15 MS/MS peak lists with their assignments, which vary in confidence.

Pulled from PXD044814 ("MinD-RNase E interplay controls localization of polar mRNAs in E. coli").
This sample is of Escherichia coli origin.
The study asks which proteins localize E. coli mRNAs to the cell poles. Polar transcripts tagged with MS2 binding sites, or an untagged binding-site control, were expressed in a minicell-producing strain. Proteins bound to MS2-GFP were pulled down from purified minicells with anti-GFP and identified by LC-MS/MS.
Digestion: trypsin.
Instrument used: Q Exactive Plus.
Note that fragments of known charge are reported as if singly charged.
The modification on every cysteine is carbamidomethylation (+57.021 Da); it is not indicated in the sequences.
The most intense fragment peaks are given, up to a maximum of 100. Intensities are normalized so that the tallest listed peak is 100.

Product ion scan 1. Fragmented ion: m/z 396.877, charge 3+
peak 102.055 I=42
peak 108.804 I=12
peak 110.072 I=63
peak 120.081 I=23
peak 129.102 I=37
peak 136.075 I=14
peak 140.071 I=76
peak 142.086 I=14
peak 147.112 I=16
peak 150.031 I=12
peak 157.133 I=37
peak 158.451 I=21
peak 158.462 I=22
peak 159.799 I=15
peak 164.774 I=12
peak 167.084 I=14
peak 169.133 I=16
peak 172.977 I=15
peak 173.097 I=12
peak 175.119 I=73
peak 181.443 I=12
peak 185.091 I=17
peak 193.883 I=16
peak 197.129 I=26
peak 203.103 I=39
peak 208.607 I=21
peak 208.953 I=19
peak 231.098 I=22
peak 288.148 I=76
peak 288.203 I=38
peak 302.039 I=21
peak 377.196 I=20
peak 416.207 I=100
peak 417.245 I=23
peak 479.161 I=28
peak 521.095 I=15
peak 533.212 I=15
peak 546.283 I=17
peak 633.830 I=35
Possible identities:
1. RMQLNEELR (confidence 99%)
Peak assignments: {"102.055": "E immonium", "175.119": "y1", "208.607": "b3^2", "288.148": "b2", "288.203": "y2", "416.207": "b3", "417.245": "y3", "546.283": "y4"}

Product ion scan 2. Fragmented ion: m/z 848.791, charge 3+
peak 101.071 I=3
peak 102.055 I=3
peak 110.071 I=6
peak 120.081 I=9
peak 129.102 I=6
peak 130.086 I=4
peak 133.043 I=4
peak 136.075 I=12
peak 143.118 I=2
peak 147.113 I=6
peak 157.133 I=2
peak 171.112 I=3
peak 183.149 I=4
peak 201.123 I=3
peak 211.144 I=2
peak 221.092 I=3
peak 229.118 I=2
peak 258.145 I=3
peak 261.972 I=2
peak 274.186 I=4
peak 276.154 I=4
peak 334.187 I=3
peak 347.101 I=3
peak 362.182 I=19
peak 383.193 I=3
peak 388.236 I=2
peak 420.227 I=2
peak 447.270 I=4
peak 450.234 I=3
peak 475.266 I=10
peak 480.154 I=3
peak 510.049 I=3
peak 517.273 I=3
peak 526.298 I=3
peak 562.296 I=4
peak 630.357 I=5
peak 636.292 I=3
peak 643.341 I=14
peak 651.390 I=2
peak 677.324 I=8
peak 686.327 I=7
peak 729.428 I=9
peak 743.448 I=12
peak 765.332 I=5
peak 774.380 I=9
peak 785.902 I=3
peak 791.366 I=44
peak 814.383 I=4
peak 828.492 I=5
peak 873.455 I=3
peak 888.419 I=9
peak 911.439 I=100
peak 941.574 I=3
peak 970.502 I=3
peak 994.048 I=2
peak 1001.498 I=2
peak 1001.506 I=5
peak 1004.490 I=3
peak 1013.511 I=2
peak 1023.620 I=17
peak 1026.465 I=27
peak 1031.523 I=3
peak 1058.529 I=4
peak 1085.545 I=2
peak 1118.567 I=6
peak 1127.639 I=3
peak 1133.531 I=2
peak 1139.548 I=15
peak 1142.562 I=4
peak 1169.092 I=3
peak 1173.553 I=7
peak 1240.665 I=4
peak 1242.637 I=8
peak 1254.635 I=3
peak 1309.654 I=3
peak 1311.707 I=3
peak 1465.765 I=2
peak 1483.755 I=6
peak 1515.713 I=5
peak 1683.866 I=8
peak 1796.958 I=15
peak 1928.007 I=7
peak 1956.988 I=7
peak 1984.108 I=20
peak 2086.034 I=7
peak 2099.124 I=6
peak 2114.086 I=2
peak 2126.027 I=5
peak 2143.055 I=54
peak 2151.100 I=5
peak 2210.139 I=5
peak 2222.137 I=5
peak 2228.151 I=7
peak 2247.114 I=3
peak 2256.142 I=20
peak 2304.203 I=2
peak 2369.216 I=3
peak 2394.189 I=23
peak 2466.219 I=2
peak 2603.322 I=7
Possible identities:
1. LVKDYLDGVDVAEGELVVLENVR (confidence 90%)
Peak assignments: {"102.055": "E immonium", "136.075": "Y immonium", "274.186": "y2", "517.273": "y4", "630.357": "y5", "729.428": "y6", "828.492": "y7", "941.574": "y8", "1118.567": "b10", "1127.639": "y10"}

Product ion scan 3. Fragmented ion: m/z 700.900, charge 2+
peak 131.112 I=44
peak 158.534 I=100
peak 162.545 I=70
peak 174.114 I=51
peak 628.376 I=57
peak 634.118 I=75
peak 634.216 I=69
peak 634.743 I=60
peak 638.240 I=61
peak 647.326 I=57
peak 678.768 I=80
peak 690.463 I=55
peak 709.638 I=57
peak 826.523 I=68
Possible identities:
1. MESKVVVPAQGKK (confidence 60%)
Peak assignments: {"628.376": "y6", "826.523": "y8"}

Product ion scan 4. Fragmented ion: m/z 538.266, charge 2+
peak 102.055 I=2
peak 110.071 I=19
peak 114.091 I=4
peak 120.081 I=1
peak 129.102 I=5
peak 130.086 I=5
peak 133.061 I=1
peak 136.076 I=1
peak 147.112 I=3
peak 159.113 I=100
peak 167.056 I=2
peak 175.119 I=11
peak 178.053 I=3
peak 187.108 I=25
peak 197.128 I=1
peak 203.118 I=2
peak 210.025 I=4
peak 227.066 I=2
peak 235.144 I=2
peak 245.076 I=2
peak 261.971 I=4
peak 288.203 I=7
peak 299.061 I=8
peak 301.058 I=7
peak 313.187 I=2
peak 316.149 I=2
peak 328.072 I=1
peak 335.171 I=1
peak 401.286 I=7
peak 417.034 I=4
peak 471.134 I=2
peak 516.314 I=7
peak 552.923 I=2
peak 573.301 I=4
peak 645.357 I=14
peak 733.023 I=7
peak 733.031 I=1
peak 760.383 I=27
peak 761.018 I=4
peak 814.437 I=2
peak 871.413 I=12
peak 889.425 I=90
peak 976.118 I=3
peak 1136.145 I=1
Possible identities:
1. SVEDEDIIR (confidence 99%)
Peak assignments: {"102.055": "E immonium", "159.113": "a2", "175.119": "y1", "187.108": "b2", "227.066": "ED-H2O internal", "245.076": "ED internal", "288.203": "y2", "316.149": "b3", "401.286": "y3", "516.314": "y4", "645.357": "y5", "760.383": "y6", "871.413": "y7-H2O", "889.425": "y7"}

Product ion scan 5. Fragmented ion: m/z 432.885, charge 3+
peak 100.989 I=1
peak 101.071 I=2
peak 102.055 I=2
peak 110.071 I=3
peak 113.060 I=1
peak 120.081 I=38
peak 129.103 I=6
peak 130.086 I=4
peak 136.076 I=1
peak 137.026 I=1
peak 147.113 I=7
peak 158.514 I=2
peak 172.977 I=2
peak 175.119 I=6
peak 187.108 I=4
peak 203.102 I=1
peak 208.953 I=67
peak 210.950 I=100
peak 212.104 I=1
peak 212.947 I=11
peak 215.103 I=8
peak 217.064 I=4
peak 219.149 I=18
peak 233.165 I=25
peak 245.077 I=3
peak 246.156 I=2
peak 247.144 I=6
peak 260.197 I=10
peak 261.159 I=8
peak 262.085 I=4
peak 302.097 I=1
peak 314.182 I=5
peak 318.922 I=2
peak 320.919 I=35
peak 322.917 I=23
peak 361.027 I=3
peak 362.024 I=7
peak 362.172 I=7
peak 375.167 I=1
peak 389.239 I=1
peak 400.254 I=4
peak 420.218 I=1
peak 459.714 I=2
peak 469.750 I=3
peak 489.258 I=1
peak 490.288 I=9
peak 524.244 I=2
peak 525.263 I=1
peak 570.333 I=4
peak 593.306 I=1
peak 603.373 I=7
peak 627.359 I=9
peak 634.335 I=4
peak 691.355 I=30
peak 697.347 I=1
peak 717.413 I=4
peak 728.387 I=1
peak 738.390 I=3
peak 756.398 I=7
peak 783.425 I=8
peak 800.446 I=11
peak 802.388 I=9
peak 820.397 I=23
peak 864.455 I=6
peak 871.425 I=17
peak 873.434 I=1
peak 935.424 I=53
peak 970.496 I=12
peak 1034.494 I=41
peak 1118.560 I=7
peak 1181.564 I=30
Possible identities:
1. AGTEVAAAHAGWR (confidence 90%)
Peak assignments: {"101.071": "a2", "102.055": "E immonium", "110.071": "H immonium", "175.119": "y1", "212.104": "b3-H2O", "420.218": "y8^2", "469.750": "y9^2", "489.258": "y4", "525.263": "y10-H2O^2", "697.347": "y6"}

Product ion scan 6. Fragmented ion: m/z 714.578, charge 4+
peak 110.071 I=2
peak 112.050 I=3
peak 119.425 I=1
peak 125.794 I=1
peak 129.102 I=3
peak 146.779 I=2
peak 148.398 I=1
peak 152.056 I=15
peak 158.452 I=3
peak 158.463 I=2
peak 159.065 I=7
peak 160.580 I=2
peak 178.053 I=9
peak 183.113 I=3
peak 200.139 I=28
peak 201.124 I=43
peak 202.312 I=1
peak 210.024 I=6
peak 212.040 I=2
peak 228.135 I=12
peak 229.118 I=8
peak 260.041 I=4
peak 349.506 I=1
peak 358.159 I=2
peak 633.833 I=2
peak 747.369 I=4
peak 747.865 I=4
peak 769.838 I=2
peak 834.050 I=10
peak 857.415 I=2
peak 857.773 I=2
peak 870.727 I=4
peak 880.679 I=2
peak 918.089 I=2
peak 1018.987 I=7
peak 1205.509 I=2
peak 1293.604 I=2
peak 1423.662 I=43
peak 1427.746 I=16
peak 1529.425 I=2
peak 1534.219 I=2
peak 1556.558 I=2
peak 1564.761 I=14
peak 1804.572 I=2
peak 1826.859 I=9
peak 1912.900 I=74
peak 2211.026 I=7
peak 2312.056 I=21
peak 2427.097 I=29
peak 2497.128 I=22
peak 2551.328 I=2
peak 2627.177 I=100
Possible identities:
1. DIEADTPARYNADPDRLFESSGCAGK (confidence 90%)
Peak assignments: {"129.102": "y1-H2O", "201.124": "a2", "229.118": "b2", "358.159": "b3", "1423.662": "y13", "2211.026": "y20", "2312.056": "y21", "2427.097": "y22", "2627.177": "y24"}

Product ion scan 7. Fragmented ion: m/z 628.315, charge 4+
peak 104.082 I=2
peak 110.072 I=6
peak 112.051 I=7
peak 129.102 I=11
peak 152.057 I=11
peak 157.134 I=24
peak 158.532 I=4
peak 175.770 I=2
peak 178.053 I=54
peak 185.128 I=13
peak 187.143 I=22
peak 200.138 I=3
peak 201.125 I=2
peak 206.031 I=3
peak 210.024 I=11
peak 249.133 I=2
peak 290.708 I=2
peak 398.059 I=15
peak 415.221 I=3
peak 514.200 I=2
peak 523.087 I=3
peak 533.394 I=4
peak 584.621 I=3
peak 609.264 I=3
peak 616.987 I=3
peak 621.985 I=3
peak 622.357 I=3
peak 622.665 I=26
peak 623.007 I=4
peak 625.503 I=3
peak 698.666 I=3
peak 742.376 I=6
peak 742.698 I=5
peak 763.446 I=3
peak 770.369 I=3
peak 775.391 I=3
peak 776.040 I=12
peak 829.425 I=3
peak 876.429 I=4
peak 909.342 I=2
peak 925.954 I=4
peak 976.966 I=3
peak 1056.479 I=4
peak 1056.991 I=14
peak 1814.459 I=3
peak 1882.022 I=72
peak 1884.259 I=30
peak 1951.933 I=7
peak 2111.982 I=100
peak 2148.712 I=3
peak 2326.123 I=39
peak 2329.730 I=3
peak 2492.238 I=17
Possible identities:
1. ALTICTVSDHIRTHEQTTAAER (confidence 90%)
Peak assignments: {"110.072": "H immonium", "157.134": "a2", "185.128": "b2", "584.621": "y15^3", "742.376": "y19^3", "775.391": "y13^2", "776.040": "y20^3", "876.429": "y15^2", "925.954": "y16^2", "1056.479": "y18^2", "1951.933": "y17", "2111.982": "y18", "2326.123": "y20"}

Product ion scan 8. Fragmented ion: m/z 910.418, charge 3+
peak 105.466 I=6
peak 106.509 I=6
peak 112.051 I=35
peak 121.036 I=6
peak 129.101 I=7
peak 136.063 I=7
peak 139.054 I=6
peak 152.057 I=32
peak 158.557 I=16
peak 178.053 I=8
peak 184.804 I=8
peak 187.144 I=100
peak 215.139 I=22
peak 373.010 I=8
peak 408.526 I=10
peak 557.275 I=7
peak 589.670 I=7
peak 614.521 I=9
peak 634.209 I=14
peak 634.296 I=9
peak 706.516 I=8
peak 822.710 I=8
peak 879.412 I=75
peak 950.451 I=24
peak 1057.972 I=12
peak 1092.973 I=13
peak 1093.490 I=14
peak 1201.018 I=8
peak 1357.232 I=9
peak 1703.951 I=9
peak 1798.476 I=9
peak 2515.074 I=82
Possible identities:
1. TLSDQACQEMDSKATIAPANSEYAK (confidence 60%)
Peak assignments: {"129.101": "y1-H2O", "187.144": "a2", "215.139": "b2", "879.412": "y8", "950.451": "y9", "1057.972": "b20-H2O^2", "2515.074": "y23"}

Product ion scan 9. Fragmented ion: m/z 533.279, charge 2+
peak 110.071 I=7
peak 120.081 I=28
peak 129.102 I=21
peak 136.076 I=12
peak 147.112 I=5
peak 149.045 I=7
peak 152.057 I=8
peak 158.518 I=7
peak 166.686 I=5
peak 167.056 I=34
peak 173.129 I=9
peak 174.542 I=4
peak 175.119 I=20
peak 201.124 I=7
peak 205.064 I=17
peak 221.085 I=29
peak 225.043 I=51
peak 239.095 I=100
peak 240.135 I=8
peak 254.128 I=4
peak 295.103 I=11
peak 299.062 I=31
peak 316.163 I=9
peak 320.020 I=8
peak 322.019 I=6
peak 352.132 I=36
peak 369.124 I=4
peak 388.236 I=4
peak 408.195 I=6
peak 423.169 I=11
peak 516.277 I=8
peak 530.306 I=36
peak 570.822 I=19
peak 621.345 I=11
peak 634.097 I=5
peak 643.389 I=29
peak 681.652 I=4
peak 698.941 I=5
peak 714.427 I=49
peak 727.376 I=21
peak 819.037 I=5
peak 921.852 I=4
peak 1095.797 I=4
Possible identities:
1. M(+15.99)GFAIAAAAAR (confidence 99%)
Peak assignments: {"120.081": "F immonium", "175.119": "y1", "205.064": "b2", "352.132": "b3", "388.236": "y4", "423.169": "b4", "530.306": "y6", "643.389": "y7", "714.427": "y8"}

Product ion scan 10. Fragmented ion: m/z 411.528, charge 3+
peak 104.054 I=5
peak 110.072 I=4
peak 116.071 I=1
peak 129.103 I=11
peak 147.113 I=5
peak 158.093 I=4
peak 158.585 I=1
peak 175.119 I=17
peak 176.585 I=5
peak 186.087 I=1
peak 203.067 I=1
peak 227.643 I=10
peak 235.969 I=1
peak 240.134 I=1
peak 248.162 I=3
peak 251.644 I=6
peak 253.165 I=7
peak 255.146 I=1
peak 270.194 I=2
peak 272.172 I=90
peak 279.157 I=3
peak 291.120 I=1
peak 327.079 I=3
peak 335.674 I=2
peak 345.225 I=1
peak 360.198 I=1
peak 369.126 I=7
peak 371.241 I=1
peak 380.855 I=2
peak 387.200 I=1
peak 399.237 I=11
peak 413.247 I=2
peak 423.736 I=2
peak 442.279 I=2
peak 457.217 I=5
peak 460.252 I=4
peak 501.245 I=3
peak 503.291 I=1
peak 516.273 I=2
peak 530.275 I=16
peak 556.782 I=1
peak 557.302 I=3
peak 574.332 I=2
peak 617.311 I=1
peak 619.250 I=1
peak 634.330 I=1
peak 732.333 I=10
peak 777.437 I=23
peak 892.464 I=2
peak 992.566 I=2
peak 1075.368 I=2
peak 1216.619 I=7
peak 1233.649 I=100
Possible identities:
1. IREMSDNDPR (confidence 99%)
Peak assignments: {"104.054": "M immonium", "158.093": "y1-NH3", "175.119": "y1", "203.067": "SD internal", "253.165": "b2-NH3", "255.146": "y2-NH3", "270.194": "b2", "272.172": "y2", "371.241": "a3", "387.200": "y3", "399.237": "b3", "501.245": "y4", "530.275": "b4", "617.311": "b5", "732.333": "b6"}

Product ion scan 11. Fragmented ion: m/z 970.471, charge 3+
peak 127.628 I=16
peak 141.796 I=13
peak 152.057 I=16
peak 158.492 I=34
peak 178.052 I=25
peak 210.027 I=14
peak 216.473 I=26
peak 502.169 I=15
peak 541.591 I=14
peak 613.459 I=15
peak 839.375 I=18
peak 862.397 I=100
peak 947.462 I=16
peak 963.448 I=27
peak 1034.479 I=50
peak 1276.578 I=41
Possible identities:
1. TVGDVRNGANAIYSGASEIATGNNDLSSR (confidence 60%)
Peak assignments: {"862.397": "y8", "963.448": "y9", "1034.479": "y10"}

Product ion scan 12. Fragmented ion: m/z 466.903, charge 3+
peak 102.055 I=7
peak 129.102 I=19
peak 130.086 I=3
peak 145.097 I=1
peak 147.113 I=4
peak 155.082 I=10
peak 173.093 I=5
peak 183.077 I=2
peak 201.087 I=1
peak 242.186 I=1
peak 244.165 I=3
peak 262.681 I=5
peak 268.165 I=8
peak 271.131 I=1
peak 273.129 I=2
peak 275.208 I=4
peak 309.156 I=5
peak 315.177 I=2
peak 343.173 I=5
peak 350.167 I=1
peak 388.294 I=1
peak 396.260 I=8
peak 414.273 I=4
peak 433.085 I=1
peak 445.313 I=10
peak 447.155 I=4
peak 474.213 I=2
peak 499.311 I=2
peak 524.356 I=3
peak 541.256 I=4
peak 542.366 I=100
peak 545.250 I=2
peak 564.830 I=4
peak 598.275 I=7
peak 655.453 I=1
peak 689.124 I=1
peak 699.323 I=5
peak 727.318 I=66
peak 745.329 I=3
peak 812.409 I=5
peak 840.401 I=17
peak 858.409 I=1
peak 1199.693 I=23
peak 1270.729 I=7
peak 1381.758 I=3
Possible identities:
1. TACEVAEISYKK (confidence 90%)
Peak assignments: {"102.055": "E immonium", "129.102": "y1-H2O", "130.086": "y1-NH3", "145.097": "a2", "147.113": "y1", "155.082": "b2-H2O", "173.093": "b2", "275.208": "y2"}

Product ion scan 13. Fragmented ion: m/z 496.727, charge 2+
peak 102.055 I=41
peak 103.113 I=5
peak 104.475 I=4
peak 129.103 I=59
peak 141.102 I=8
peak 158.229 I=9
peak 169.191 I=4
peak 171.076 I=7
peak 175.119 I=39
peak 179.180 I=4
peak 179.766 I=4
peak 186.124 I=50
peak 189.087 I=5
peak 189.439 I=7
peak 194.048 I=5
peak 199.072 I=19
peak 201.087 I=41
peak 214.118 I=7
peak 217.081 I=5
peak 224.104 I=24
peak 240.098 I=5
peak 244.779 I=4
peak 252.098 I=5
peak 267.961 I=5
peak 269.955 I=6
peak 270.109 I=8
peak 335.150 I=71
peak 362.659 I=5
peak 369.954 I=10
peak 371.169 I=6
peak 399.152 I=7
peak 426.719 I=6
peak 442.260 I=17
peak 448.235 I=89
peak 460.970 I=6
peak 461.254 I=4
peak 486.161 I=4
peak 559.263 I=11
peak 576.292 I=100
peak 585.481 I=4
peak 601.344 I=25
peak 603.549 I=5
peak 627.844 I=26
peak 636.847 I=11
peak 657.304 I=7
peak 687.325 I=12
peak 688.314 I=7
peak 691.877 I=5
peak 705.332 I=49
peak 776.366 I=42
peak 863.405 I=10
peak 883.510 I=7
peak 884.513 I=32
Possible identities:
1. ESAEQICR (confidence 99%)
Peak assignments: {"102.055": "a1", "175.119": "y1", "189.087": "a2", "199.072": "b2-H2O", "201.087": "AE internal", "217.081": "b2", "270.109": "b3-H2O", "335.150": "y2", "399.152": "b4-H2O", "448.235": "y3", "559.263": "y4-NH3", "576.292": "y4", "687.325": "y5-H2O", "688.314": "y5-NH3", "705.332": "y5", "776.366": "y6", "863.405": "y7"}

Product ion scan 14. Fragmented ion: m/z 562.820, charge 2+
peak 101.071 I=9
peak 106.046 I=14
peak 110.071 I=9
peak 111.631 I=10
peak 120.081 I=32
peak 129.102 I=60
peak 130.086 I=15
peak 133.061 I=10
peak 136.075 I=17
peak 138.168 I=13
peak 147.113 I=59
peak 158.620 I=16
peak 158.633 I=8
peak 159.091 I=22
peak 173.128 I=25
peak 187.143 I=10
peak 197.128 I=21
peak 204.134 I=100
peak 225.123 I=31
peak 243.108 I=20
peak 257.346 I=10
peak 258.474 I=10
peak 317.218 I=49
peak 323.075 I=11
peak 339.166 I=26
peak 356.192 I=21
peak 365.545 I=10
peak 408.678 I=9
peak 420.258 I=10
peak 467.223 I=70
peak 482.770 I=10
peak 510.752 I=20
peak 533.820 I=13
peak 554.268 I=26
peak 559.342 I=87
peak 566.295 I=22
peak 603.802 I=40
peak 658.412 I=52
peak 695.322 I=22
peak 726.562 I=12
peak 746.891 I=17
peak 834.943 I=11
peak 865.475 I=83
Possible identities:
1. (-17.03)-QLNQVEILGK (confidence 99%)
Peak assignments: {"101.071": "Q immonium", "129.102": "y1-H2O", "130.086": "y1-NH3", "147.113": "y1", "197.128": "a2", "204.134": "y2", "225.123": "b2", "243.108": "NQ internal", "317.218": "y3", "339.166": "b3", "356.192": "LNQ internal", "467.223": "b4", "559.342": "y5", "566.295": "b5", "658.412": "y6"}

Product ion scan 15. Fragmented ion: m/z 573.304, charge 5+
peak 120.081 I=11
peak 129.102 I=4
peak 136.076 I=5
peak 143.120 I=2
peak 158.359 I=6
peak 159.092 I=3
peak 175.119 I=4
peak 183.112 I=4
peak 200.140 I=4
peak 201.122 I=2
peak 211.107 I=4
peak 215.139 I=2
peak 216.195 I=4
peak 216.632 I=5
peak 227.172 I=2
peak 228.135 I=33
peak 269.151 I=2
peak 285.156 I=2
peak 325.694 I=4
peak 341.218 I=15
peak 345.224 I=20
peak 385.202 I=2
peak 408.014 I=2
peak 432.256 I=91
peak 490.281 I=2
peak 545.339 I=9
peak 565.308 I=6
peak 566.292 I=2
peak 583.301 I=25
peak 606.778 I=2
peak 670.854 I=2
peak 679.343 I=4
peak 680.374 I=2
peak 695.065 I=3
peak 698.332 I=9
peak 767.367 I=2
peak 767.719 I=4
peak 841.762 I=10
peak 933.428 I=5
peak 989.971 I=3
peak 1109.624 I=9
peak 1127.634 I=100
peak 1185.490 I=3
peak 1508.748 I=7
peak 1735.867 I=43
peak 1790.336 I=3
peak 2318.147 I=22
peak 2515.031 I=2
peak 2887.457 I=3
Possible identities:
1. LNLLVTDKHVEGWDDPRMPTISGLR (confidence 90%)
Peak assignments: {"159.092": "W immonium", "175.119": "y1", "183.112": "VT-H2O internal", "200.140": "a2", "201.122": "VT internal", "211.107": "b2-NH3", "215.139": "TI internal", "216.632": "y4^2", "228.135": "b2", "341.218": "b3", "345.224": "y3", "385.202": "PRM internal", "432.256": "y4", "545.339": "y5", "583.301": "PRMPT internal", "679.343": "y12^2", "1109.624": "y10-H2O", "1127.634": "y10", "1735.867": "b15", "2318.147": "b20"}